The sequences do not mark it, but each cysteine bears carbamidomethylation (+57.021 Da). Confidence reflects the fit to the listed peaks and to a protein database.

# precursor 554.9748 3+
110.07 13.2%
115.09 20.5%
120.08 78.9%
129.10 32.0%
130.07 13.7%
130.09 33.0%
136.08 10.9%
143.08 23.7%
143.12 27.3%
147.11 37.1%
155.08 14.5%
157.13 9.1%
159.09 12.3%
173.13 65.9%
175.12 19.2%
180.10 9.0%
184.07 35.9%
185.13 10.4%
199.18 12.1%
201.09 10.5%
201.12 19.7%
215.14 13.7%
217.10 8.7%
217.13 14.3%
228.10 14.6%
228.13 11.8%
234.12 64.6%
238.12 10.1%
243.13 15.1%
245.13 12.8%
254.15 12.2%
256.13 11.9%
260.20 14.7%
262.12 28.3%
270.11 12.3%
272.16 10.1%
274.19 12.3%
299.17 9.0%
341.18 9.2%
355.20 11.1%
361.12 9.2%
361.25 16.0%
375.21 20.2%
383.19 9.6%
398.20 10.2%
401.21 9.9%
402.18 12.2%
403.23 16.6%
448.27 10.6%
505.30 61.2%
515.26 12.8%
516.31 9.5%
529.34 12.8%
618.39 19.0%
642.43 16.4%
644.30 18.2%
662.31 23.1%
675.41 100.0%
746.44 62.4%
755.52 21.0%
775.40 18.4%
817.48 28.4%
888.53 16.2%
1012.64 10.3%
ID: NFLESALAAAGIGSTLK
P(correct): 99%
Calculated monoisotopic mass: 1661.8988 Da; Explained intensity: 61%; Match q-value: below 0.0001
Fragment ions:
110.07 13.2% <unknown>
115.09 20.5% <internal AA-28>
120.08 78.9% <immonium F>
129.10 32.0% <y1-18>
130.07 13.7% <unknown>
130.09 33.0% <y1-17>
136.08 10.9% <unknown>
143.08 23.7% <internal AA>
143.12 27.3% <unknown>
147.11 37.1% <y1>
155.08 14.5% <unknown>
157.13 9.1% <internal AL-28>
159.09 12.3% <unknown>
173.13 65.9% <unknown>
175.12 19.2% <unknown>
180.10 9.0% <unknown>
184.07 35.9% <unknown>
185.13 10.4% <internal AL>
199.18 12.1% <unknown>
201.09 10.5% <unknown>
201.12 19.7% <unknown>
215.14 13.7% <internal TL>
217.10 8.7% <unknown>
217.13 14.3% <unknown>
228.10 14.6% <unknown>
228.13 11.8% <internal GIG>
234.12 64.6% <a2>
238.12 10.1% <unknown>
243.13 15.1% <internal LE>
245.13 12.8% <unknown>
254.15 12.2% <internal SAL-18>
256.13 11.9% <unknown>
260.20 14.7% <y2>
262.12 28.3% <b2>
270.11 12.3% <unknown>
272.16 10.1% <internal SAL>
274.19 12.3% <unknown>
299.17 9.0% <internal AGIG>
341.18 9.2% <unknown>
355.20 11.1% <unknown>
361.12 9.2% <unknown>
361.25 16.0% <y3>
375.21 20.2% <b3>
383.19 9.6% <unknown>
398.20 10.2% <unknown>
401.21 9.9% <unknown>
402.18 12.2% <unknown>
403.23 16.6% <unknown>
448.27 10.6% <y4>
505.30 61.2% <y5>
515.26 12.8% <unknown>
516.31 9.5% <unknown>
529.34 12.8% <unknown>
618.39 19.0% <y6>
642.43 16.4% <unknown>
644.30 18.2% <b6-18>
662.31 23.1% <b6>
675.41 100.0% <y7>
746.44 62.4% <y8>
755.52 21.0% <unknown>
775.40 18.4% <b7>
817.48 28.4% <y9>
888.53 16.2% <y10>
1012.64 10.3% <unknown>

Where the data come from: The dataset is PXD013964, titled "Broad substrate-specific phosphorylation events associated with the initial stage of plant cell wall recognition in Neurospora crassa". This one is from Neurospora crassa. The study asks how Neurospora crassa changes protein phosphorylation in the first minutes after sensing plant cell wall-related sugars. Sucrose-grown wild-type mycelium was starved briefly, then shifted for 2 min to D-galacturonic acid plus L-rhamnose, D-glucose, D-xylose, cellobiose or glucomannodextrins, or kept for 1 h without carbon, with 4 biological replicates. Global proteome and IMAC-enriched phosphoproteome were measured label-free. Proteins were cut into peptides with trypsin. Measurements were performed with Q Exactive as the instrument.